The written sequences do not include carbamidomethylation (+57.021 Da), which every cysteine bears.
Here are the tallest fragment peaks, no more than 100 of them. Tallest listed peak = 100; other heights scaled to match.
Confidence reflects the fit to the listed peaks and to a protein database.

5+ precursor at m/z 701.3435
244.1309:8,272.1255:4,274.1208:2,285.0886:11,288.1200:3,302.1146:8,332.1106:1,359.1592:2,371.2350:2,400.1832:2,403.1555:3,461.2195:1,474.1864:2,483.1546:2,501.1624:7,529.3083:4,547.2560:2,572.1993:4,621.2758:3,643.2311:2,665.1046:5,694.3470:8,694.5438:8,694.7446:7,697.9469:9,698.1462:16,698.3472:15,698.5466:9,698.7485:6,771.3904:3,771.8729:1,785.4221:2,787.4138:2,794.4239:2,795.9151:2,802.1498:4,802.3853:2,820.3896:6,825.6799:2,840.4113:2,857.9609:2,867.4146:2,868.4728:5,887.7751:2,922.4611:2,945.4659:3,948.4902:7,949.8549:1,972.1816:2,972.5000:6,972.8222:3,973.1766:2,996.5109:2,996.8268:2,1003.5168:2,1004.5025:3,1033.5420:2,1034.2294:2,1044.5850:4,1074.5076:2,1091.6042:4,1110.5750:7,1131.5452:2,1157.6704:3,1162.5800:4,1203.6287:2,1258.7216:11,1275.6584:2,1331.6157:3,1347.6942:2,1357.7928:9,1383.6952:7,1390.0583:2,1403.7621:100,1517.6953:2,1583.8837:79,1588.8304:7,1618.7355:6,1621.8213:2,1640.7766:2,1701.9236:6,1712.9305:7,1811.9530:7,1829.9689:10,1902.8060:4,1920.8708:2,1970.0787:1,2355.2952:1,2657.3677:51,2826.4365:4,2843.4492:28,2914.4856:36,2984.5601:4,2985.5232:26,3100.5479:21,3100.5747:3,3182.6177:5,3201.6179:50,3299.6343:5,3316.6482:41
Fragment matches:
1044.59  y9
1157.67  y10 +I
1258.72  y11 +T
1357.79  y12 +V
1583.88  y14 +PE
1712.93  y15 +E
1970.08  y17 +EK
785.42  y20³⁺ +RVE
2657.37  y23 +GMD
2843.45  y24 +W
948.49  y24³⁺
2914.49  y25 +A
972.18  y25³⁺
2985.52  y26 +A
3100.55  y27 +D
3201.62  y28 +T
3316.65  y29 +D
302.11  b2 +WD
820.39  b21³⁺
244.13  y4-NH3²⁺
2826.44  y24-NH3
3299.63  y29-NH3
1902.81  b16-NH3
274.12  a2
697.95  prec-NH3⁵⁺
288.12  int TDA
332.11  int DTD
359.16  int TDAA
698.15  prec-NH3⁵⁺+i
698.35  prec-NH3⁵⁺+2i
698.55  prec-NH3⁵⁺+3i
Assignment: WDTDAAWGMDRVEEKEPEVTISSIRPISER
ID confidence: 0.99
Chemical formula: C151H236N42O52S | Monoisotopic mass: 3501.6834 Da | Mass error: -0.7 ppm | Share of listed intensity explained: 58% | Cleavages seen: 15 of 29 | Source protein: ADP-ribosylation factor GTPase-activating protein 2 (ARFGAP2, Q8N6H7) | Protein positions: 373-402 | Neutral mass: 3501.681 Da | Residues the ladder does not order: G8-D10, R11-E13, E14-K15, P17-E18, S22-R30

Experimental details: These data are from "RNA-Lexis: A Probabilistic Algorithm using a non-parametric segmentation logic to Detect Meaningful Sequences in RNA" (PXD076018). The sample was taken from Homo sapiens. The sample was digested using trypsin. For these measurements the instrument was Orbitrap Exploris 480. Multiply charged fragments may be listed at their singly charged m/z, since the data were charge-deconvoluted.